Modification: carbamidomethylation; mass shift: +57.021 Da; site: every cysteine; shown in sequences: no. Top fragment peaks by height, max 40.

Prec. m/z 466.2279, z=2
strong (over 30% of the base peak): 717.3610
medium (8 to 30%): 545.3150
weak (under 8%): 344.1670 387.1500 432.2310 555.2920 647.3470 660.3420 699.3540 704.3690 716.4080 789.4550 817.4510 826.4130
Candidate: DVGDIAWR
Confidence: 99%
Molecular formula: C41H62N12O13 | Theoretical neutral mass: 930.4559 Da | Intensity explained: 84% | Bond coverage: 4 of 7
Peak labels:
* 432.23 = y3
* 545.32 = y4
* 660.34 = y5
* 717.36 = y6
* 387.15 = b4
* 344.17 = y2-NH3
* 699.35 = y6-H2O

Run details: This sample is of Periconia digitata origin. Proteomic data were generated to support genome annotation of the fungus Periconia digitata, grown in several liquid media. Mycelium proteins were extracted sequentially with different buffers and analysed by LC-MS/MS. Sample details: strain: Y3 (CNCM I-4278); material: mycelium. The digest was prepared with trypsin. What were the spectra measured on? timsTOF Pro.